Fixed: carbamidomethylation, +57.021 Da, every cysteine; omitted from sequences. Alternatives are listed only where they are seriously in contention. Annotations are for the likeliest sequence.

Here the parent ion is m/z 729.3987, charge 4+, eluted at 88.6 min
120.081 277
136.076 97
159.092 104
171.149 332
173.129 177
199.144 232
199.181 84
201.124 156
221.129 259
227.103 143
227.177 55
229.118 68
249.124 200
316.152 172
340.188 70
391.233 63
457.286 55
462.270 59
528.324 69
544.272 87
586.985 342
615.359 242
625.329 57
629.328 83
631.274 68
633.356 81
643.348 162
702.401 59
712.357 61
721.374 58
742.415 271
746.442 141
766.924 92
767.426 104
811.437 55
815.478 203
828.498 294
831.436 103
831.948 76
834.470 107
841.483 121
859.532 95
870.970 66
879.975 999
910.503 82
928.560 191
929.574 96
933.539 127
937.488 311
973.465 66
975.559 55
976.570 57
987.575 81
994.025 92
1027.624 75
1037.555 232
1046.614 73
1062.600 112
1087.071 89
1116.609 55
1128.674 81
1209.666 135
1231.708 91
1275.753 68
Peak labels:
| m/z | ion |
|---|---|
| 120.081 | immonium F |
| 171.149 | a(2) |
| 173.129 | internal SL-CO |
| 199.144 | b(2) |
| 201.124 | internal SL |
| 227.103 | internal PE |
| 229.118 | internal LD |
| 316.152 | internal SLD |
| 340.188 | internal PEL |
| 457.286 | y(4) |
| 528.324 | y(5) |
| 586.985 | y(16)+++ |
| 615.359 | y(6) |
| 625.329 | y(17)+++ |
| 629.328 | b(6) |
| 631.274 | internal PEEQF |
| 702.401 | y(13)++ |
| 742.415 | b(7) |
| 766.924 | y(14)++ |
| 767.426 | y(14)++ isotope |
| 815.478 | y(8) |
| 831.436 | y(15)++ |
| 841.483 | b(8) |
| 870.970 | y(16)-H2O++ |
| 879.975 | y(16)++ |
| 910.503 | b(9)-H2O |
| 928.560 | y(9) |
| 937.488 | y(17)++ |
| 994.025 | y(18)++ |
| 1027.624 | y(10) |
| 1037.555 | y(19)++ |
| 1087.071 | y(20)++ |
| 1128.674 | y(11) |
| 1275.753 | y(12) |
Top candidate: VVFGPELVSLDPEEQFTVLSLSAGRPK
Estimated confidence: confident
Calculated mass: 2913.5488 Da; Error: +5.8 ppm; Cleavages seen: 18 of 26; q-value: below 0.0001; Observed mass: 2913.566 Da
Another precursor seems to contribute: TFFSFPAVVAPFK, 2+, precursor 729.40. Ions: b(2) 249.124, y(3) 391.233, y(4) 462.270, y(8) 828.498, y(10) 1062.600, y(11) 1209.666

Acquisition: Sample: Mus musculus. Nuclear/cytoplasmic protein kit extraction, sonication, acetone precipitation, trypsin digestion, DTT/IAA; nanoLC (EASY-nLC 1200, 25 cm C18, 90 min gradient) on Orbitrap Exploris 480 with FAIMS (-45/-65 V), DDA top-25 HCD. Experimental condition: material: primary myoblasts; genotype: floxed control (Tnf flox); time: 2 days differentiation; extract: cytoplasmic protein fraction. Cleaved with trypsin. How were the spectra acquired? On Orbitrap Exploris 480, using HCD.